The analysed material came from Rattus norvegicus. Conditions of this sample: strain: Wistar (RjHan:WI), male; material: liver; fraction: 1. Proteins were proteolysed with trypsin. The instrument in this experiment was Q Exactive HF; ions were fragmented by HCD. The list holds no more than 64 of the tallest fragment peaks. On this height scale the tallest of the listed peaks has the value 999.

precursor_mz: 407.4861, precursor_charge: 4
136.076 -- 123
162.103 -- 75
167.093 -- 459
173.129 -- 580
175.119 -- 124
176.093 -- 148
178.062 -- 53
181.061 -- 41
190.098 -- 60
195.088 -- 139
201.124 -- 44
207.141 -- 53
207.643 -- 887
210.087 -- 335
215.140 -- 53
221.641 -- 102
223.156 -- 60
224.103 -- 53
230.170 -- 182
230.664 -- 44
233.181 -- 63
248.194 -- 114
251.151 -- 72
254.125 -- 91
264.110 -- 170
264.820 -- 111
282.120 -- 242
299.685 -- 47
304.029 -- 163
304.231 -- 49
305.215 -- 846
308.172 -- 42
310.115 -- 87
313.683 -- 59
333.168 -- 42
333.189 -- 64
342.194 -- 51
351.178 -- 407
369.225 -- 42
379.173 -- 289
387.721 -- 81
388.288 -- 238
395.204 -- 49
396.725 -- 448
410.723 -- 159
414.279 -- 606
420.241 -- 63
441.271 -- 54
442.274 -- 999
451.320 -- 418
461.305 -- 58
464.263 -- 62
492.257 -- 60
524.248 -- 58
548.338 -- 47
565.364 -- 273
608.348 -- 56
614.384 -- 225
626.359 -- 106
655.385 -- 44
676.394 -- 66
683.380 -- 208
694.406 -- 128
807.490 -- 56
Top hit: [+304.2071]-HPSGHLENK[+304.2071]
Confidence in the match: confident
Elemental formula: C59[13C]14H117N17[15N]4O20
Calculated monoisotopic mass: 1625.9135 Da
Precursor mass error: +1.1 ppm
Bonds covered: 7 of 8
Order not shown by the fragments: P2-S3
Assignments: 221.641 is b1++, 264.110 is internal SGH-H2O, 282.120 is internal SGH, 305.215 is intact tag, 308.172 is internal GHL, 313.683 is b3++, 333.189 is b4-H2O++, 342.194 is b4++, 379.173 is internal PSGH, 395.204 is internal SGHL, 410.723 is b5++, 414.279 is a1, 442.274 is b1, 451.320 is y1, 464.263 is y5-NH3++, 492.257 is internal PSGHL, 548.338 is y2-NH3, 565.364 is y2, 608.348 is b3-H2O, 626.359 is b3, 655.385 is a4, 676.394 is y3-H2O, 683.380 is b4, 694.406 is y3, 807.490 is y4